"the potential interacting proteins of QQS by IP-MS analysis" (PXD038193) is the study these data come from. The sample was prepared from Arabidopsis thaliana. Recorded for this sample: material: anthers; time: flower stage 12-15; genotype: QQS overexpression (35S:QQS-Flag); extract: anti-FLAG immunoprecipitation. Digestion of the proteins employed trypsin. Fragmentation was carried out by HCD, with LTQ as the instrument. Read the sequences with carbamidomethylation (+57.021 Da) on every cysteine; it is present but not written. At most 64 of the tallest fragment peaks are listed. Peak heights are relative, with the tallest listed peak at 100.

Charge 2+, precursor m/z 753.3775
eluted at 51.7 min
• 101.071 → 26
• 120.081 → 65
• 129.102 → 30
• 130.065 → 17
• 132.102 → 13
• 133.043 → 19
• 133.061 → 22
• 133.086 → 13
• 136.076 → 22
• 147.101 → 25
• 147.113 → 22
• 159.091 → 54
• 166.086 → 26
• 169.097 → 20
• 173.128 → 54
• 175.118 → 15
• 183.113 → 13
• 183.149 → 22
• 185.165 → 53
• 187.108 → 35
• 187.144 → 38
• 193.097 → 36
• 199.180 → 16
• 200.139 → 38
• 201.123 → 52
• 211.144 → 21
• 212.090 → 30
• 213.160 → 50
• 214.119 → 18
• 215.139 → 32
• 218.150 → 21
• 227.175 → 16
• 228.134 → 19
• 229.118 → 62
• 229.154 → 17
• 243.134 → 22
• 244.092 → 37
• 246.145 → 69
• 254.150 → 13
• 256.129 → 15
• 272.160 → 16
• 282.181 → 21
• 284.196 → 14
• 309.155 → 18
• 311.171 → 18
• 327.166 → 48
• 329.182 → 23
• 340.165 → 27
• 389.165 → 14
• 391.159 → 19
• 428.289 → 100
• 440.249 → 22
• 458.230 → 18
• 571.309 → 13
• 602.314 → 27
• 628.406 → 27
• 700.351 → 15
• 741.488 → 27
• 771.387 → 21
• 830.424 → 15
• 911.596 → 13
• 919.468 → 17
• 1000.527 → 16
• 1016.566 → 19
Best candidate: LTGDALEAFDQVNI (0.99)
Calculated monoisotopic mass: 1504.7409 Da
Error: -0.3 ppm
Explained intensity: 26%
Bonds covered: 7 of 13
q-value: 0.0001
Observed mass: 1504.740 Da
Annotation:
mz,ion
101.071,immonium Q
120.081,immonium F
132.102,y1
187.144,a2
215.139,b2
228.134,y2-H2O
229.118,y2-NH3
244.092,int GDA
246.145,y2
254.150,b3-H2O
272.160,b3
391.159,int FDQ
571.309,b6
700.351,b7
771.387,b8